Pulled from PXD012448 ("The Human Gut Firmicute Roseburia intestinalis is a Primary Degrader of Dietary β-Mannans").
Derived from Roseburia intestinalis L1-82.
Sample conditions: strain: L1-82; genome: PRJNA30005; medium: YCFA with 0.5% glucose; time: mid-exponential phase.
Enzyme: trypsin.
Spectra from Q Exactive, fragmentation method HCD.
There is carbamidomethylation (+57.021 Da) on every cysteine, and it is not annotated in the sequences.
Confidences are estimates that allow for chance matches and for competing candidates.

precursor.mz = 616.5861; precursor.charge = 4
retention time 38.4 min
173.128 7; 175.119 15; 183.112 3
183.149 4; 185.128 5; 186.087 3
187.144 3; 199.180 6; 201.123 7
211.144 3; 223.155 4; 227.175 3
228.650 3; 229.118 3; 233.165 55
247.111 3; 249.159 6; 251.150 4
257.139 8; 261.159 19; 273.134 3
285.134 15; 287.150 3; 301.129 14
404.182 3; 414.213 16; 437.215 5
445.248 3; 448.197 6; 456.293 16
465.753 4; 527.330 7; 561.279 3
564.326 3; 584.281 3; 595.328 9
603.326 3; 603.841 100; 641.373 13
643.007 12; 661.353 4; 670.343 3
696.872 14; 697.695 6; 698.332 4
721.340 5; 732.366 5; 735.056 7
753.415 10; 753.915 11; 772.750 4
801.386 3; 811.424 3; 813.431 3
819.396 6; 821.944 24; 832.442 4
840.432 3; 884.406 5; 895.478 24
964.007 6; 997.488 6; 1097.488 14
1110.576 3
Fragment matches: 175.12: y(1), 564.33: y(4), 840.43: y(6), 603.84: y(9)(2+), 661.35: y(10)(2+), 696.87: y(11)(2+), 753.42: y(12)(2+), 821.94: y(13)(2+), 895.48: y(14)(2+), 964.01: y(15)(2+), 643.01: y(15)(3+), 735.06: y(17)(3+), 772.75: y(18)(3+), 261.16: b(2), 595.33: y(9)-NH3(2+), 813.43: y(13)-NH3(2+), 233.17: a(2), 183.15: PI-CO internal, 185.13: IA internal, 199.18: LL-CO internal, 211.14: PI internal, 223.16: HI-CO internal, 227.18: LL internal, 251.15: HI internal, 257.14: HF-CO internal, 273.13: YH-CO internal, 285.13: HF internal, 301.13: YH internal, 414.21: LYH internal, 437.22: HIAD internal, 448.20: YHF internal, 561.28: LYHF internal, 753.92: y(12)(2+) M+1
Hits: {"FLLYHFHIADPIRFENKFR": "near certain, 99%"}
Modified residues: none
Elemental formula: C120H171N31O26
Theoretical neutral mass: 2462.3012 Da
Bond coverage: 12 of 18
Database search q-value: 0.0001
Neutral mass: 2462.315 Da
Residues whose order the peaks leave open: L3-Y4, P11-R13, F14-E15, N16-F18